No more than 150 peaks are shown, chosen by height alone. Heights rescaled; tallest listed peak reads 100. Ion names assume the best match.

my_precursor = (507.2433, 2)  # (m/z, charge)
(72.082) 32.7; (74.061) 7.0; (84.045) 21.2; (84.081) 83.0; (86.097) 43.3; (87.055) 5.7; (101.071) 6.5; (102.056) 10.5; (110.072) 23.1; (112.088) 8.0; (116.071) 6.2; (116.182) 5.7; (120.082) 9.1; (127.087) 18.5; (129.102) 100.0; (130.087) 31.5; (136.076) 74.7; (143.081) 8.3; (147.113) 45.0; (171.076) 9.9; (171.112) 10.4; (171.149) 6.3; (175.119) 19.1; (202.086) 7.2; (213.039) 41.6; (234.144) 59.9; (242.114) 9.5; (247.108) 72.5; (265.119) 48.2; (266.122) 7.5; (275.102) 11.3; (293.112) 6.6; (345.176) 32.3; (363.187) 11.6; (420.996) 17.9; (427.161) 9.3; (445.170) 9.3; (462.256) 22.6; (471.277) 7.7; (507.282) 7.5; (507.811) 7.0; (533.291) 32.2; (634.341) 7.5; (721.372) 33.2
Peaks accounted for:
Imm-V 72.082
Imm-T 74.061
Imm-E-H2O 84.045
Imm-K-NH3 84.081
a1 102.056
y1-H2O 129.102
y1-NH3 130.087
Imm-Y 136.076
y1 147.113
internal AV 171.112
y2 234.144
a2 265.119
a2 isotope 266.122
b2-H2O 275.102
b2 293.112
y3-H2O 345.176
y3 363.187
y4 462.256
y5 533.291
y6 634.341
y7 721.372
Likeliest peptide: EYSTAVESK, very high, 99%
PTMs: none | Chemical formula: C43H68N10O18 | Calculated monoisotopic mass: 1012.4713 Da | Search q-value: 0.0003 | From protein: Prohibitin (DPMN_130405, A0A9D4H4I9) | Organism: Dreissena polymorpha | Neutral mass: 1012.472 Da | Residues the ladder does not order: E1-Y2

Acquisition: This one is from Dreissena polymorpha. Digestion protease: trypsin. For these measurements the instrument was Q Exactive HF.